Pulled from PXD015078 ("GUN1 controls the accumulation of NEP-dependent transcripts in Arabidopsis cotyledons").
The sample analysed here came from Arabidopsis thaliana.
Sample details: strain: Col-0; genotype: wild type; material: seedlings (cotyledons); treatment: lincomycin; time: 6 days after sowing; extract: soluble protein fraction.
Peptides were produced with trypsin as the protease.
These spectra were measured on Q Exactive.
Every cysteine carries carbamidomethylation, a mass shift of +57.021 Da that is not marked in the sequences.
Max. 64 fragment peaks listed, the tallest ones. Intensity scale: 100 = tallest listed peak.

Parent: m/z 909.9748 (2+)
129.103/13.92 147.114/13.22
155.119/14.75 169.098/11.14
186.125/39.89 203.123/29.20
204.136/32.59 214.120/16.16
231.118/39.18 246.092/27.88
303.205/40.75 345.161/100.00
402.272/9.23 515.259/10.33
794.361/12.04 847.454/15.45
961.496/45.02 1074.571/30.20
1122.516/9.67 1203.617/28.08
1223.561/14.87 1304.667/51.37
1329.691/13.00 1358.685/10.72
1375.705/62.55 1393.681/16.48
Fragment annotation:
m/z 147.11: y1
m/z 204.14: y2
m/z 303.21: y3
m/z 402.27: y4
m/z 847.45: y8
m/z 961.50: y9
m/z 1074.57: y10
m/z 1203.62: y11
m/z 1304.67: y12
m/z 1375.71: y13
m/z 231.12: b2
m/z 345.16: b3
m/z 515.26: b5
m/z 129.10: y1-H2O
m/z 186.13: y2-H2O
m/z 1358.69: y13-NH3
m/z 203.12: a2
m/z 214.12: internal NV
m/z 246.09: internal MN
Likeliest peptide: VMNVATEINSTEQVVGK (confidence 99%)
Chemical formula: C76H131N21O28S | Error: +8.6 ppm | Backbone bonds with an ion: 12 of 16 | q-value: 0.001 | Measured neutral mass: 1817.935 Da | Cleavage: one end was not made by the enzyme | Order not fixed by the main ion series: V1-M2, S10-Q13